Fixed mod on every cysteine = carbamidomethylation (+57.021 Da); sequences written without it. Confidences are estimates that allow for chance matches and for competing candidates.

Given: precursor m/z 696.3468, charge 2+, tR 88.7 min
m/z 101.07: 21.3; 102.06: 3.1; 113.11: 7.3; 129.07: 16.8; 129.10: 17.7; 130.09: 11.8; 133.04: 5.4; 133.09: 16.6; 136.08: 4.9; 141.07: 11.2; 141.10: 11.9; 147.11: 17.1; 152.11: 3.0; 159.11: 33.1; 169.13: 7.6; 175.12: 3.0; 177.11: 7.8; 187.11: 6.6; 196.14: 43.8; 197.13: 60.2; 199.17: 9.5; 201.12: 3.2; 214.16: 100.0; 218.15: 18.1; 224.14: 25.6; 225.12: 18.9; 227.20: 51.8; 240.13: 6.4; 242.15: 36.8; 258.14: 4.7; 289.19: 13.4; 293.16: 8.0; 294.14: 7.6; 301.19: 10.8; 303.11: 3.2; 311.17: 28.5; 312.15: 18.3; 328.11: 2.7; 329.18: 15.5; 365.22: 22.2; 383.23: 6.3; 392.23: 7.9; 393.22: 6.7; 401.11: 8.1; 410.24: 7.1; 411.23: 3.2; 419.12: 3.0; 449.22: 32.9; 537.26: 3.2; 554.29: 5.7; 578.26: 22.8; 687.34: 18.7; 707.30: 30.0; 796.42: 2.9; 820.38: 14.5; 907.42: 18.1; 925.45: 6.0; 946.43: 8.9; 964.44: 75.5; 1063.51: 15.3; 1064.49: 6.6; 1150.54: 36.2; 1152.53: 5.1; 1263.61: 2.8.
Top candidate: QLSVGSIEECAAK (confident)
Modified residues: only the fixed ones
Molecular formula: C57H98N16O22S
Theoretical neutral mass: 1390.6762 Da
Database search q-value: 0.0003
Identified fragments: 147.11 y1+ | 218.15 y2+ | 289.19 y3+ | 449.22 y4+ | 578.26 y5+ | 707.30 y6+ | 820.38 y7+ | 907.42 y8+ | 964.44 y9+ | 1063.51 y10+ | 1150.54 y11+ | 242.15 b2+ | 329.18 b3+ | 129.10 y1-H2O+ | 130.09 y1-NH3+ | 201.12 y2-NH3+ | 946.43 y9-H2O+ | 224.14 b2-H2O+ | 225.12 b2-NH3+ | 311.17 b3-H2O+ | 312.15 b3-NH3+ | 410.24 b4-H2O+ | 411.23 b4-NH3+ | 554.29 b6-H2O+ | 796.42 b8-H2O+ | 101.07 a1+ | 214.16 a2+ | 301.19 a3+ | 687.34 precursor-H2O++ | 159.11 internal-SV-CO | 187.11 internal-SV | 240.13 internal-GSI-H2O | 258.14 internal-GSI | 303.11 internal-CAA | 401.11 internal-EEC-H2O | 419.12 internal-EEC | 102.06 immonium E | 133.04 immonium C(cam)

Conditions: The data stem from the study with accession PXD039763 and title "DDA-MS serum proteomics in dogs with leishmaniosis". This sample is of Canis lupus familiaris origin. Serum from healthy and Leishmania-infected dogs was pooled and processed by enrichment and fractionation to build a DDA spectral library for later SWATH-MS. Sample conditions: material: serum; extract: SCX elution 100 mM NH4HCO3. Digested with trypsin. Data were collected on Q Exactive.